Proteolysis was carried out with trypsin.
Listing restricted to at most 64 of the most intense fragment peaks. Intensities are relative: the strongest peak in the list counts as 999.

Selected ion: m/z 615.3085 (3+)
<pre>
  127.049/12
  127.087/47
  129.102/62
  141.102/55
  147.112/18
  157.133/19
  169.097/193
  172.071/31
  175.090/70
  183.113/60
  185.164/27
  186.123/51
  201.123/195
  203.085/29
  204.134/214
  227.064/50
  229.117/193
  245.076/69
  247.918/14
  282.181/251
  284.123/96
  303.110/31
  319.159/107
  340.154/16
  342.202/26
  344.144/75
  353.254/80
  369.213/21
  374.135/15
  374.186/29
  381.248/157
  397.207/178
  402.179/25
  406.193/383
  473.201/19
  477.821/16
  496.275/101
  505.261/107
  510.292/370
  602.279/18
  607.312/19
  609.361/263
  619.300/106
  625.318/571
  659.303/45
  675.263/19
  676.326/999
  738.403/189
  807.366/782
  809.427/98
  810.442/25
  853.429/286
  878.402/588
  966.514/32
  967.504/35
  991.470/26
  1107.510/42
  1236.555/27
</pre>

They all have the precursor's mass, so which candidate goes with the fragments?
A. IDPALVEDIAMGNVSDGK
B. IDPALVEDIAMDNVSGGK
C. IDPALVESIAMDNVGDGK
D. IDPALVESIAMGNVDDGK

A, sequence IDPALVEDIAMGNVSDGK.

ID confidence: confident, 99%
Assigned peaks: 676.33 [y7]; 807.37 [y8]; 878.40 [y9]; 625.32 [internal PALVED]; 406.19 [y4]; 510.29 [b5]; 853.43 [b8]; 609.36 [b6]; 282.18 [internal PAL]; 204.13 [y2]; 201.12 [a2]; 229.12 [b2]; 169.10 [internal PA]; 738.40 [b7]; 397.21 [b4]; 381.25 [internal PALV]; 505.26 [y5]; 319.16 [y3]; 619.30 [y6]; 284.12 [internal DPA]; 344.14 [internal VED]; 175.09 [internal AM-28]; 245.08 [internal ED]; 129.10 [y1-18]; 141.10 [internal PA-28]; 186.12 [y2-18]; 227.06 [internal ED-18]; 659.30 [y7-17]; 966.51 [b9]; 172.07 [internal GN]; 303.11 [internal MGN]; 203.09 [internal AM]; 342.20 [internal LVE]; 402.18 [internal MGNV]; 369.21 [a4]; 602.28 [y6-17]; 147.11 [y1]